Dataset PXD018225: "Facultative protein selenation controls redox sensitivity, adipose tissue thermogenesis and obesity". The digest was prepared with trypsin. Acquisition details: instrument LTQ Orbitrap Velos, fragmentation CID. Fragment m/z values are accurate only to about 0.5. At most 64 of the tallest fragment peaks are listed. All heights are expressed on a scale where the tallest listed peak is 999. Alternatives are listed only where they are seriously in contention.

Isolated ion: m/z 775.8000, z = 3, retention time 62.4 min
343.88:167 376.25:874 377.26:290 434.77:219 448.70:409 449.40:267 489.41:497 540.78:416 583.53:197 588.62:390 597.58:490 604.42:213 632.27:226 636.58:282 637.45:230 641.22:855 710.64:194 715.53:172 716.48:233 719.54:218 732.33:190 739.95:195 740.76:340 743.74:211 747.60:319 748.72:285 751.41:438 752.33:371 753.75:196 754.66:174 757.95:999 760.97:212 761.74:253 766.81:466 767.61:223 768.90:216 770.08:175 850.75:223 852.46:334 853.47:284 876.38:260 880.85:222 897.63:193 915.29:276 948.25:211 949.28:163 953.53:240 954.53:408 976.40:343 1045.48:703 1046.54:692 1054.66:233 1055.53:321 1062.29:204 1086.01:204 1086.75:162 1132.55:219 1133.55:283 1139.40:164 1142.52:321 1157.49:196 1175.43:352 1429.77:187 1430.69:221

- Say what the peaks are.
  b2++ 343.88
b4++ 448.70
b6++ 540.78
y6+ or b7-H2O++ 588.62
b7++ 597.58
b8++ 641.22
y14++ 715.53
y7+ 716.48
b10++ 739.95
y10+ 1045.48
y11+ 1132.55
y14+ 1429.77

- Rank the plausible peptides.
  1. [+229.1629]-K[+229.1629]VPLPSLSPTMQAGTIAR 99%

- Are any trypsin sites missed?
  The enzyme failed to cut after K1, giving a count of 1.